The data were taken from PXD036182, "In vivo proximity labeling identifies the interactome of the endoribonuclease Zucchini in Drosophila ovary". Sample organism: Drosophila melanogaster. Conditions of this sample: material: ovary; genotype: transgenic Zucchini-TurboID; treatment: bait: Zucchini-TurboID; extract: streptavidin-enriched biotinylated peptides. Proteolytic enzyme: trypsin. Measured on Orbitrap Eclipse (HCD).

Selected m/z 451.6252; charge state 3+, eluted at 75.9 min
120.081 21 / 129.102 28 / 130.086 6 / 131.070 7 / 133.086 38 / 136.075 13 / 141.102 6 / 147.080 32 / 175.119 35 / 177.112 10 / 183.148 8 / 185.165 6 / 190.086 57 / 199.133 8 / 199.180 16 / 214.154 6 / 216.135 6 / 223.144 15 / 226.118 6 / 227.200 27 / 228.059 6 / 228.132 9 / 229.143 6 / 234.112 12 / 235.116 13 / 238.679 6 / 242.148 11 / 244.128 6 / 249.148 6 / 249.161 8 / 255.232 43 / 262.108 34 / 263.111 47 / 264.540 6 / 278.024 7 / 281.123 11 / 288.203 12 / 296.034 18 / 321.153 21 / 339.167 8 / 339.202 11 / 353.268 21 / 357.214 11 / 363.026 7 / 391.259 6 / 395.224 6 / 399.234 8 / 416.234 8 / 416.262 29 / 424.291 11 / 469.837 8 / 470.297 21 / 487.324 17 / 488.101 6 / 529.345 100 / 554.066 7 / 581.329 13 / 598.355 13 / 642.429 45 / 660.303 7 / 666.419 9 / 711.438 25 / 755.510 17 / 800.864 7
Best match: KDLLQLLIQLR 0.50; alternatively KDLLQLLLQLR 0.50
Explained peaks under the best match:
120.081 21 "?" / 129.102 28 "?" / 130.086 6 "?" / 131.070 7 "?" / 133.086 38 "?" / 136.075 13 "?" / 141.102 6 "?" / 147.080 32 "?" / 175.119 35 "y1" / 177.112 10 "?" / 183.148 8 "?" / 185.165 6 "?" / 190.086 57 "?" / 199.133 8 "?" / 199.180 16 "?" / 214.154 6 "?" / 216.135 6 "a2" / 223.144 15 "?" / 226.118 6 "b2-H2O" / 227.200 27 "?" / 228.059 6 "?" / 228.132 9 "?" / 229.143 6 "?" / 234.112 12 "?" / 235.116 13 "?" / 238.679 6 "?" / 242.148 11 "?" / 244.128 6 "b2" / 249.148 6 "?" / 249.161 8 "?" / 255.232 43 "?" / 262.108 34 "?" / 263.111 47 "?" / 264.540 6 "?" / 278.024 7 "?" / 281.123 11 "?" / 288.203 12 "y2" / 296.034 18 "?" / 321.153 21 "?" / 339.167 8 "?" / 339.202 11 "b3-H2O" / 353.268 21 "?" / 357.214 11 "b3" / 363.026 7 "?" / 391.259 6 "?" / 395.224 6 "?" / 399.234 8 "y3-NH3" / 416.234 8 "?" / 416.262 29 "y3" / 424.291 11 "?" / 469.837 8 "?" / 470.297 21 "b4" / 487.324 17 "?" / 488.101 6 "?" / 529.345 100 "y4" / 554.066 7 "?" / 581.329 13 "b5-NH3" / 598.355 13 "b5" / 642.429 45 "y5" / 660.303 7 "?" / 666.419 9 "?" / 711.438 25 "b6" / 755.510 17 "y6" / 800.864 7 "?"